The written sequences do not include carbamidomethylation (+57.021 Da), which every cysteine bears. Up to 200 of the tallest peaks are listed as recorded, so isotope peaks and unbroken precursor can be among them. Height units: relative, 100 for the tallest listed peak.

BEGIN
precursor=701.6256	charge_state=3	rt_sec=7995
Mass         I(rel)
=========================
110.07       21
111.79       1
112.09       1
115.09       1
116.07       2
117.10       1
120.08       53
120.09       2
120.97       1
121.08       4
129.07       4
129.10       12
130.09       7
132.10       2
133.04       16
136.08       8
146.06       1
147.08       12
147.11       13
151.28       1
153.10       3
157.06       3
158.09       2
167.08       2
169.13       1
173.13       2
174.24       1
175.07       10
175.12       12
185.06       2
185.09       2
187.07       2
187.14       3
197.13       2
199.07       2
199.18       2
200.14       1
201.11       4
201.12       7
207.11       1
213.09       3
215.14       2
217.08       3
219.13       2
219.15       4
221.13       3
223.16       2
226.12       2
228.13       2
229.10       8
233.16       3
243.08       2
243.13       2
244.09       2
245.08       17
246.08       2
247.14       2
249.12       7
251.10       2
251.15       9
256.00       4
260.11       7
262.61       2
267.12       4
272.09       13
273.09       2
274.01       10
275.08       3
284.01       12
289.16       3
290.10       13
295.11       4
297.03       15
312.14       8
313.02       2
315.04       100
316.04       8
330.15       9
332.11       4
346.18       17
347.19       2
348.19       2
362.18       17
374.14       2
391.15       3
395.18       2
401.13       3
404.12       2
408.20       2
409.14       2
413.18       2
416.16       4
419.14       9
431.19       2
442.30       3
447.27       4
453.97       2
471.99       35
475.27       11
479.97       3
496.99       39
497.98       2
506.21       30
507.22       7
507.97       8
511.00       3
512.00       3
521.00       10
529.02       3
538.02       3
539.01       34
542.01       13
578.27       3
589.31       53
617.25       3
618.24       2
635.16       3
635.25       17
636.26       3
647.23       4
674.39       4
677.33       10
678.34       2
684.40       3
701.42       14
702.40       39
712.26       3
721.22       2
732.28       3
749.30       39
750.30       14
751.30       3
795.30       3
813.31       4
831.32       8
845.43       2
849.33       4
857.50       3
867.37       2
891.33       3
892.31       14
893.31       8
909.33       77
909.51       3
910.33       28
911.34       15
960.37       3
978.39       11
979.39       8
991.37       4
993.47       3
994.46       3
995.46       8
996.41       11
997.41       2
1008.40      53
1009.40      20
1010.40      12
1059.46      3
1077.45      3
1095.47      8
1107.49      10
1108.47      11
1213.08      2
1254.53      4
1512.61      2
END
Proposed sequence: SSDEPMTTFVVCNECGNR, confident, 99%
Formula: C83H131N25O33S3
Error: +2.2 ppm
Intensity explained: 50%
Cleavages seen: 14 of 17
Protein match: Transcription elongation factor A protein 2 (TCEA2, Q15560)
Peak annotations: 112.09 -> R-NH3 immonium; 120.08 -> F immonium; 121.08 -> F immonium 13C; 133.04 -> C(cam) immonium; 147.08 -> a2; 157.06 -> b2-H2O; 158.09 -> y1-NH3; 175.07 -> b2; 175.12 -> y1; 201.11 -> internal-PM-CO; 217.08 -> internal-DE-CO; 219.15 -> internal-FV-CO; 221.13 -> internal-TF-CO; 229.10 -> internal-PM; 244.09 -> internal-NE; 245.08 -> internal-DE; 246.08 -> internal-DE 13C; 247.14 -> internal-FV; 249.12 -> internal-TF; 260.11 -> internal-VC; 272.09 -> b3-H2O; 273.09 -> b3-H2O 13C; 275.08 -> internal-CN; 289.16 -> y2; 290.10 -> b3; 312.14 -> internal-PMT-H2O; 330.15 -> internal-PMT; 332.11 -> internal-SDE; 346.18 -> y3; 347.19 -> y3 13C; 348.19 -> internal-TFV; 391.15 -> a4; 401.13 -> b4-H2O; 404.12 -> internal-CNE; 419.14 -> b4; 431.19 -> internal-PMTT; 506.21 -> y4; 507.22 -> y4 13C; 578.27 -> internal-PMTTF; 617.25 -> y5-H2O; 635.25 -> y5; 636.26 -> y5 13C; 647.23 -> b6; 677.33 -> internal-PMTTFV; 678.34 -> internal-PMTTFV 13C; 732.28 -> y6-NH3; 749.30 -> y6; 750.30 -> y6 13C; 831.32 -> b8-H2O; 849.33 -> b8; 891.33 -> y7-H2O; 892.31 -> y7-NH3; 893.31 -> y7-NH3 13C; 909.33 -> y7; 910.33 -> y7 13C; 911.34 -> y7 13C2; 978.39 -> b9-H2O; 979.39 -> b9-H2O 13C; 991.37 -> y8-NH3; 996.41 -> b9; 997.41 -> b9 13C; 1008.40 -> y8; 1009.40 -> y8 13C; 1010.40 -> y8 13C2; 1077.45 -> b10-H2O; 1095.47 -> b10; 1254.53 -> y10

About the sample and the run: This one is from Homo sapiens. Experimental condition: strain: HEK293T; material: cells; method: Q Exactive, data-dependent MS/MS. Proteolysis: trypsin. The technique used to fragment the peptides was HCD.